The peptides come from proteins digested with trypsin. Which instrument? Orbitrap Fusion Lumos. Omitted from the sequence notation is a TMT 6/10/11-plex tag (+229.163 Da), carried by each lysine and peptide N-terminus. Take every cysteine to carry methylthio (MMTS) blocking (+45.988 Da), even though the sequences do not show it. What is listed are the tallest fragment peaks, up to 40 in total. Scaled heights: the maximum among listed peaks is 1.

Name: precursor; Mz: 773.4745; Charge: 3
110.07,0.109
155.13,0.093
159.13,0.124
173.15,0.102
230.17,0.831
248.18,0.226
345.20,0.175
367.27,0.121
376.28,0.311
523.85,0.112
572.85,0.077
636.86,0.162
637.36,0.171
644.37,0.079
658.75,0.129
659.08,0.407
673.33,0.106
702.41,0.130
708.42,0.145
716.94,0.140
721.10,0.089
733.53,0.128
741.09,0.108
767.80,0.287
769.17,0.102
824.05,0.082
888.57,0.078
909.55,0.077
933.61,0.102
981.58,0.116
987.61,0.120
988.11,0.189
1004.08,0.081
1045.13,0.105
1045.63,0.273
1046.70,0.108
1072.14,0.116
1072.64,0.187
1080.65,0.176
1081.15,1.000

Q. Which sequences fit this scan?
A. DAQEKLELAEKK
Reliability: secure, 99%
Runners-up: -

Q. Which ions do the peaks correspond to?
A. cleaved tag at 230.17, y1 at 376.28, precursor-NH3+++ at 767.80, y11++ M+1 at 988.11, b1 at 345.20, b7++ M+1 at 637.36, b7++ at 636.86, y11+++ at 658.75, y2 at 733.53, y2++ at 367.27, y11++ at 987.61, y5++ at 523.85, y5 at 1046.70, b4 at 673.33, y4 at 933.61